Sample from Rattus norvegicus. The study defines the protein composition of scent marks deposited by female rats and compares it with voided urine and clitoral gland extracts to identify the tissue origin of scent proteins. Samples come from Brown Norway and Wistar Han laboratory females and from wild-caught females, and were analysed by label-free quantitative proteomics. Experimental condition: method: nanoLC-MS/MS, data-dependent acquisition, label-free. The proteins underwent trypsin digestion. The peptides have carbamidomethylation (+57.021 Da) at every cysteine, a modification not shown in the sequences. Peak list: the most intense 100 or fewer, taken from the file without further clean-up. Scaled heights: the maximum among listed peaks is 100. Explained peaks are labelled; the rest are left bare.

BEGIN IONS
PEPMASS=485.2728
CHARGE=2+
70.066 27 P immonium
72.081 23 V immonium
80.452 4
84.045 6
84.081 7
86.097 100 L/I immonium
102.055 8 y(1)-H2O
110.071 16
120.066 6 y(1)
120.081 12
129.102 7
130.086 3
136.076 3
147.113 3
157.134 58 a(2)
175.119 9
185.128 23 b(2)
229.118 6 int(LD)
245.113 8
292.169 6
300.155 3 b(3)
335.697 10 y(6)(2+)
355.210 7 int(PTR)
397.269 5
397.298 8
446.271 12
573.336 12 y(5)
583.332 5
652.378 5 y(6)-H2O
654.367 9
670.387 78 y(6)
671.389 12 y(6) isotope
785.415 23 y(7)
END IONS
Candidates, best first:
1) ALDPTRPVT - very strong
Molecular formula: C42H72N12O14
Calculated mass: 968.5291 Da
Matched intensity: 76%
Cleavages seen: 4 of 8
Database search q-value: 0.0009
Protein match: Beta-glucuronidase (Gusb, P06760)
Location: 468-476
Species: Rattus norvegicus
Precursor neutral mass: 968.531 Da
Specificity: one end was not made by the enzyme
Order not fixed by the main ion series: A1-L2, T5-V8